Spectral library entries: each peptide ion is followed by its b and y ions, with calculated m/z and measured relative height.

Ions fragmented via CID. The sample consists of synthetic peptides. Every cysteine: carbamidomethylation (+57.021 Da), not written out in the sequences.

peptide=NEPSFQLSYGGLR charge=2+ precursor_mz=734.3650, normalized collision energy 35
[
244.093=2 "b2"
288.203=1 "y2"
326.674=1 "y6^2+"
341.146=1 "b3"
345.224=4 "y3"
383.216=1 "y7^2+"
402.246=3 "y4"
428.178=1 "b4"
447.246=1 "y8^2+"
520.780=1 "y9^2+"
565.309=5 "y5"
575.246=3 "b5"
612.822=100 "y11^2+"
652.341=9 "y6"
677.344=6 "y12^2+"
703.305=6 "b6"
765.425=9 "y7"
816.389=3 "b7"
893.484=5 "y8"
903.421=3 "b8"
1040.552=2 "y9"
1066.484=2 "b9"
1123.505=2 "b10"
1127.584=1 "y10"
1180.527=1 "b11"
1224.637=25 "y11"
1293.611=1 "b12"
1353.680=1 "y12"
]

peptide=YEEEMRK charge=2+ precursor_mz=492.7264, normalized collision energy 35
[
147.113=6 "y1"
293.113=34 "b2"
303.214=8 "y2"
346.673=24 "y5^2+"
411.195=21 "y6^2+"
419.674=8 "b6^2+"
422.156=16 "b3"
434.254=25 "y3"
551.198=15 "b4"
563.297=24 "y4"
682.239=7 "b5"
692.340=100 "y5"
821.382=14 "y6"
838.340=23 "b6"
]

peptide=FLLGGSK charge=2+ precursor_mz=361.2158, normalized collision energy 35
[
147.113=1 "y1"
231.140=1 "y5^2+"
234.145=6 "y2"
261.160=40 "b2"
287.682=1 "y6^2+"
291.166=1 "y3"
348.188=13 "y4"
374.244=3 "b3"
431.265=1 "b4"
461.272=100 "y5"
488.287=1 "b5"
574.356=6 "y6"
575.319=2 "b6"
]

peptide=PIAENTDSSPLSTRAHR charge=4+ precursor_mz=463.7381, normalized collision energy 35
[
175.119=5 "y1"
180.444=1 "y4^3+"
192.111=1 "y3^2+"
211.144=4 "b2"
214.126=1 "y5^3+"
243.137=1 "y6^3+"
270.162=2 "y4^2+"
282.181=6 "b3"
312.178=1 "y2"
320.686=1 "y5^2+"
342.193=15 "y9^3+"
364.202=6 "y6^2+"
371.204=32 "y10^3+"
383.215=4 "y3"
409.546=17 "y11^3+"
411.224=8 "b4"
420.744=6 "y7^2+"
443.229=14 "y12^3+"
469.270=94 "y8^2+"
512.786=31 "y9^2+"
524.257=1 "y14^3+"
525.267=18 "b5"
539.316=1 "y4"
556.302=100 "y10^2+"
559.945=2 "b16^3+"
585.631=1 "y16^3+"
613.815=36 "y11^2+"
626.314=6 "b6"
640.364=1 "y5"
664.339=2 "y12^2+"
721.361=1 "y13^2+"
727.396=1 "y6"
735.365=1 "b14^2+"
741.341=7 "b7"
821.401=1 "y15^2+"
828.373=2 "b8"
840.480=1 "y7"
915.405=1 "b9"
1012.458=1 "b10"
]

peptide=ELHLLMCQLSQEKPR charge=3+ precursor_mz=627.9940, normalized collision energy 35
[
175.119=1 "y1"
200.637=2 "y3^2+"
243.134=4 "b2"
247.142=1 "b4^2+"
265.158=1 "y4^2+"
272.172=12 "y2"
329.188=2 "y5^2+"
369.204=6 "b6^2+"
380.193=10 "b3"
400.267=15 "y3"
429.246=7 "y7^2+"
449.220=3 "b7^2+"
493.275=10 "y8^2+"
493.277=10 "b4"
513.249=10 "b8^2+"
529.309=14 "y4"
573.290=26 "y9^2+"
606.361=26 "b5"
613.307=14 "b10^2+"
638.810=44 "y10^2+"
657.368=13 "y5"
677.336=2 "b11^2+"
695.352=100 "y11^2+"
737.401=5 "b6"
741.858=3 "b12^2+"
744.400=29 "y6"
751.895=83 "y12^2+"
805.905=2 "b13^2+"
820.424=20 "y13^2+"
854.431=8 "b14^2+"
857.484=11 "y7"
897.432=3 "b7"
985.543=4 "y8"
1025.491=6 "b8"
1138.575=2 "b9"
1145.573=1 "y9"
1225.607=1 "b10"
1276.614=1 "y10"
1389.698=1 "y11"
1482.708=1 "b12"
]

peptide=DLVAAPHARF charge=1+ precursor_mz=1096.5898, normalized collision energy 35
[
322.187=1 "y2"
328.187=1 "b3"
393.224=1 "y3"
399.224=1 "b4"
470.261=1 "b5"
530.283=1 "y4"
567.314=1 "b6"
627.336=5 "y5"
698.373=5 "y6"
704.373=3 "b7"
769.410=2 "y7"
775.410=4 "b8"
868.479=3 "y8"
931.511=15 "b9"
981.563=100 "y9"
]

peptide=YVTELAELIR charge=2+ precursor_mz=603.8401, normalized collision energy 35
[
175.119=7 "y1"
263.139=28 "b2"
288.203=20 "y2"
301.187=1 "y5^2+"
364.187=7 "b3"
401.287=28 "y3"
422.250=1 "y7^2+"
472.774=14 "y8^2+"
493.229=9 "b4"
522.308=2 "y9^2+"
530.330=32 "y4"
601.367=1 "y5"
677.350=15 "b6"
714.451=29 "y6"
806.393=7 "b7"
843.493=13 "y7"
919.477=20 "b8"
944.541=100 "y8"
1032.561=15 "b9"
1043.609=1 "y9"
]

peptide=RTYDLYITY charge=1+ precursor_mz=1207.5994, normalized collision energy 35
[
421.219=6 "b3"
536.246=100 "b4"
559.276=1 "y4"
649.330=8 "b5"
672.360=1 "y5"
787.387=1 "y6"
812.394=10 "b6"
925.478=13 "b7"
950.451=1 "y7"
1026.526=16 "b8"
1051.498=1 "y8"
]

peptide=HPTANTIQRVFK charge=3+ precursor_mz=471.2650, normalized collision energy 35
[
147.113=2 "y1"
197.128=1 "y3^2+"
204.106=1 "b4^2+"
235.119=11 "b2"
261.127=1 "b5^2+"
275.179=1 "y4^2+"
294.181=3 "y2"
311.651=2 "b6^2+"
336.167=1 "b3"
339.208=1 "y5^2+"
368.193=1 "b7^2+"
393.250=1 "y3"
395.750=2 "y6^2+"
407.204=1 "b4"
446.274=1 "y7^2+"
503.296=2 "y8^2+"
510.273=2 "b9^2+"
521.247=2 "b5"
538.814=4 "y9^2+"
549.351=3 "y4"
559.807=6 "b10^2+"
589.338=11 "y10^2+"
622.294=8 "b6"
633.341=19 "b11^2+"
637.864=100 "y11^2+"
677.409=15 "y5"
735.378=1 "b7"
790.493=1 "y6"
863.437=1 "b8"
891.541=1 "y7"
1005.584=1 "y8"
1076.621=1 "y9"
]

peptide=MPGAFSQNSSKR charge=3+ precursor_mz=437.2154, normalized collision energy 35
[
152.111=1 "y2^2+"
175.119=1 "y1"
229.101=2 "b2"
239.143=1 "y4^2+"
286.122=1 "b3"
296.164=1 "y5^2+"
303.214=1 "y2"
357.159=1 "b4"
390.246=2 "y3"
403.709=2 "y7^2+"
477.244=8 "y8^2+"
477.278=8 "y4"
504.228=4 "b5"
512.762=3 "y9^2+"
541.273=21 "y10^2+"
568.264=1 "b11^2+"
589.799=100 "y11^2+"
591.260=14 "b6"
591.321=14 "y5"
719.318=1 "b7"
719.379=1 "y6"
806.411=1 "y7"
833.361=1 "b8"
953.480=1 "y8"
1007.425=1 "b10"
1024.517=1 "y9"
1081.538=1 "y10"
]

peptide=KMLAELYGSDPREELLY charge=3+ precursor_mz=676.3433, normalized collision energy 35
[
260.143=1 "b2"
287.157=1 "b5^2+"
295.165=4 "y2"
373.227=1 "b3"
408.249=1 "y3"
425.231=1 "b7^2+"
444.264=1 "b4"
453.741=1 "b8^2+"
460.248=2 "y7^2+"
497.257=1 "b9^2+"
517.761=1 "y8^2+"
537.292=1 "y4"
554.771=7 "b10^2+"
561.277=1 "y9^2+"
573.307=1 "b5"
589.788=2 "y10^2+"
603.297=1 "b11^2+"
681.348=1 "b12^2+"
686.391=1 "b6"
727.862=1 "y12^2+"
745.869=1 "b13^2+"
792.383=1 "y13^2+"
810.390=7 "b14^2+"
822.436=1 "y6"
827.902=1 "y14^2+"
849.454=2 "b7"
866.932=60 "b15^2+"
884.444=1 "y15^2+"
906.475=1 "b8"
919.488=3 "y7"
923.474=100 "b16^2+"
949.964=1 "y16^2+"
993.507=1 "b9"
1034.515=1 "y8"
1108.534=2 "b10"
1121.547=1 "y9"
1178.569=1 "y10"
1205.587=1 "b11"
1341.632=1 "y11"
]

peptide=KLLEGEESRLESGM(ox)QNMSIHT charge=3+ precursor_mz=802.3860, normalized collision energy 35
[
229.124=1 "y4^2+"
242.186=6 "b2"
257.124=9 "y2"
271.171=1 "b5^2+"
351.666=2 "y6^2+"
355.270=10 "b3"
370.208=6 "y3"
400.213=5 "b7^2+"
457.241=7 "y4"
484.313=11 "b4"
489.213=2 "y8^2+"
517.723=5 "y9^2+"
521.780=6 "b9^2+"
541.334=9 "b5"
561.239=7 "y10^2+"
578.322=6 "b10^2+"
588.281=12 "y5"
625.761=6 "y11^2+"
642.843=27 "b11^2+"
670.377=12 "b6"
682.303=13 "y12^2+"
686.359=51 "b12^2+"
702.324=17 "y6"
714.870=22 "b13^2+"
760.353=30 "y13^2+"
788.388=21 "b14^2+"
830.383=7 "y7"
852.417=10 "b15^2+"
868.391=14 "y15^2+"
886.452=10 "b8"
909.439=12 "b16^2+"
932.912=8 "y16^2+"
961.423=43 "y17^2+"
974.959=17 "b17^2+"
977.418=13 "y8"
1018.475=32 "b18^2+"
1025.944=26 "y18^2+"
1034.439=22 "y9"
1042.553=18 "b9"
1075.017=100 "b19^2+"
1082.486=85 "y19^2+"
1121.471=22 "y10"
1139.028=74 "y20^2+"
1143.546=11 "b20^2+"
1155.637=8 "b10"
1250.514=4 "y11"
1284.679=4 "b11"
1363.598=3 "y12"
1371.711=4 "b12"
1428.733=1 "b13"
1519.699=1 "y13"
1606.731=1 "y14"
]